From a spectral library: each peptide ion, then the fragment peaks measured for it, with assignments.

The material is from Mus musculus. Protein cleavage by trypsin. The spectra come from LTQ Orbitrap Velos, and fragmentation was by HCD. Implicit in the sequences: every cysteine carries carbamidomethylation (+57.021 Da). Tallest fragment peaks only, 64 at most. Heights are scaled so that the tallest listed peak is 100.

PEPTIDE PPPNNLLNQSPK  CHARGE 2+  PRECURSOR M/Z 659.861
- 98.060  18
- 101.071  7 immonium Q
- 110.071  10
- 116.070  9
- 126.055  18
- 129.101  26 y1-H2O
- 130.086  6 y1-NH3
- 136.075  11
- 142.097  8
- 147.112  16 y1
- 158.092  21
- 167.082  18
- 167.117  6 a2
- 169.132  7
- 171.111  9
- 173.129  13
- 175.119  100
- 178.052  6
- 185.092  18
- 195.115  7 b2
- 201.125  9
- 212.103  7
- 226.157  9 y2-H2O
- 233.130  8
- 244.166  37 y2
- 257.162  27
- 260.196  8
- 266.149  16
- 274.186  10
- 284.159  8
- 286.140  14
- 326.142  7 int(PNN)
- 331.203  10 y3
- 341.224  19 int(NLL)
- 344.185  6
- 359.172  9
- 369.156  97
- 387.166  39
- 398.239  7
- 400.229  8 y7^2+
- 423.215  10
- 441.247  40 y4-H2O
- 458.269  15
- 468.227  18
- 472.285  9
- 496.243  19
- 545.307  8
- 556.287  7
- 562.808  10 y10^2+
- 573.300  12 y5
- 599.322  6
- 602.823  6 y11-NH3^2+
- 603.320  7 y11-NH3^2+ iso1
- 608.287  8
- 611.334  36 y11^2+
- 615.306  8
- 625.310  7
- 626.298  46
- 642.329  17
- 643.323  72
- 650.354  7
- 686.380  12 y6
- 812.429  9
- 1124.604  6 y10
Probability: 0.99